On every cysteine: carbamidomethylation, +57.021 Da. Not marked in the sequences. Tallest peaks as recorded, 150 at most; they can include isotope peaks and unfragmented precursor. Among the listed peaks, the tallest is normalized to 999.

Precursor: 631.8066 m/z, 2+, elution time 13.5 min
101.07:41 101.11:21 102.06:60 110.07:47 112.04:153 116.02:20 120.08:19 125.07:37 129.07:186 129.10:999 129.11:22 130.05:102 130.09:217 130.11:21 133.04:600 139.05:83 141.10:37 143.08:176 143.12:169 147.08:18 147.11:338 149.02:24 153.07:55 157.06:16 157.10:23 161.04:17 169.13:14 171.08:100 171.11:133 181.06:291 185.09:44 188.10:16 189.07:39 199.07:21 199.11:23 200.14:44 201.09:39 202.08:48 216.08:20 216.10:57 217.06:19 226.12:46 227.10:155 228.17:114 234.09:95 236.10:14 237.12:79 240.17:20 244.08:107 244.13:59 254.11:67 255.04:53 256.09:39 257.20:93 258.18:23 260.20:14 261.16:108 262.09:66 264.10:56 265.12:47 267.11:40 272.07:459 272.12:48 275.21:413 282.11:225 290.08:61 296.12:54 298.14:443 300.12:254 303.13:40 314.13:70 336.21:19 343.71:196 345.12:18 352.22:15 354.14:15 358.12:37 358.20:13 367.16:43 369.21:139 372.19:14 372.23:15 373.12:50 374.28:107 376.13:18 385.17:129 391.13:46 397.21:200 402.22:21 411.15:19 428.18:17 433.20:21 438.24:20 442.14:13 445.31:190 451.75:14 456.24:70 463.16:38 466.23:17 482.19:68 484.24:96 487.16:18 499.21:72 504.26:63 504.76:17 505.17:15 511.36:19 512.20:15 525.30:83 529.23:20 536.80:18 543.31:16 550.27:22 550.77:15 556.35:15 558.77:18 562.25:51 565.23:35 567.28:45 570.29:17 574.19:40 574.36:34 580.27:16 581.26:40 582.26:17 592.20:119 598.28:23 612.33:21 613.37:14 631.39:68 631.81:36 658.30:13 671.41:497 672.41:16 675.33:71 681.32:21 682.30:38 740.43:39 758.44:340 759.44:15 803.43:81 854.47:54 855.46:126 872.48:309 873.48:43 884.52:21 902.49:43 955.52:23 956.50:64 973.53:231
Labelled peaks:
101.11: immonium K
102.06: a1+
129.10: y1-H2O+
130.05: b1+
130.09: y1-NH3+
133.04: immonium C(cam)
147.11: y1+
257.20: y2-H2O+
258.18: y2-NH3+
262.09: a2+
272.07: b2-H2O+
275.21: y2+
290.08: b2+
296.12: int. SPE-H2O
298.14: int. PEA
303.13: int. TNS
314.13: int. SPE
336.21: y6++
358.12: int. CTN-H2O
373.12: b3-H2O+
374.28: y3+
376.13: int. CTN
385.17: int. SPEA
391.13: b3+
397.21: int. PEAV
428.18: int. NSPE
445.31: y4+
463.16: int. CTNS
487.16: b4-H2O+
505.17: b4+
525.30: int. PEAVK
556.35: y5-H2O+
558.77: y10-NH3++
567.28: y10++
574.19: b5-H2O+
574.36: y5+
592.20: b5+
631.81: parent++
671.41: y6+
672.41: y6+ iso1
740.43: y7-H2O+
758.44: y7+
759.44: y7+ iso1
854.47: y8-H2O+
855.46: y8-NH3+
872.48: y8+
873.48: y8+ iso1
955.52: y9-H2O+
956.50: y9-NH3+
973.53: y9+
Candidate sequences: {"(+42.01)-SCTNSPEAVKK": "99%"}
Calculated mass: 1261.5973 Da; Precursor error: +1.1 ppm; Intensity explained: 57%; Backbone bonds with an ion: 10 of 10; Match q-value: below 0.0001; From protein: Protein MON2 homolog (Mon2, Q80TL7); Species: Mus musculus; Neutral mass: 1261.599 Da; Residues whose order the peaks leave open: none

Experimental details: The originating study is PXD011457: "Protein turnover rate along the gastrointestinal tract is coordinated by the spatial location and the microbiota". Species of origin: Mus musculus. The sample: fraction: SAX fraction pH 11. Proteins were cut into peptides with trypsin. The technique used to fragment the peptides was HCD.